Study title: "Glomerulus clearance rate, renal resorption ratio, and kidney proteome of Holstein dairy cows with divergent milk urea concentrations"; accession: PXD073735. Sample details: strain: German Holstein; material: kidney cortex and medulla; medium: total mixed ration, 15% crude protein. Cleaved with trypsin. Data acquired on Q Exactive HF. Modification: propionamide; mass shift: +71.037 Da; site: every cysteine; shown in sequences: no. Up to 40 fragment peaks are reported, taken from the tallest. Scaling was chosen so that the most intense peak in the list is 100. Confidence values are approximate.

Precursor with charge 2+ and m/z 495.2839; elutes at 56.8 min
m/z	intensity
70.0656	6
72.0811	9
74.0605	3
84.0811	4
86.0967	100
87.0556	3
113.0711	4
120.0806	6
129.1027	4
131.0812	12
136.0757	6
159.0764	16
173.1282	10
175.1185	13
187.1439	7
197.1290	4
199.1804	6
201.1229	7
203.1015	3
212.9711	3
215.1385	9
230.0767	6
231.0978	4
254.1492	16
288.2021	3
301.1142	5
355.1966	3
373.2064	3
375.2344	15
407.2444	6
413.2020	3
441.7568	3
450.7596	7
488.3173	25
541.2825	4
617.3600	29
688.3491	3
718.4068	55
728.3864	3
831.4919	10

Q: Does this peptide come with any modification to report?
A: No.

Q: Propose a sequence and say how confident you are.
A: ASLTELSLR
Confidence in the match: 99%

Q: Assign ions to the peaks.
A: immonium T (74.0605) | immonium L/I (86.0967) | a2 (131.0812) | b2 (159.0764) | int. SL-CO (173.1282) | y1 (175.1185) | int. LT-CO (187.1439) | int. LT-H2O (197.1290) | int. SL (201.1229) | int. TE-CO (203.1015) | int. LT (215.1385) | int. TE (231.0978) | b3-H2O (254.1492) | y2 (288.2021) | b4-H2O (355.1966) | b4 (373.2064) | y3 (375.2344) | y7-H2O^2 (407.2444) | y8-H2O^2 (450.7596) | y4 (488.3173) | y5 (617.3600) | y6 (718.4068) | y7 (831.4919)

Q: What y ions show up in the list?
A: y1, y2, y3, y4, y5, y6 and y7.

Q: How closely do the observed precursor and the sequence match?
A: From the calculated m/z, 495.2849, an error of -2.1 ppm follows.

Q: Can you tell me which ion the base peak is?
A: Assignment for m/z 86.0967: immonium L/I, i.e. the immonium ion of leucine or isoleucine.

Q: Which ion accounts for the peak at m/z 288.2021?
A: The identity of the m/z 288.2021 peak is y2: the last 2 residues (LR), charge 1+.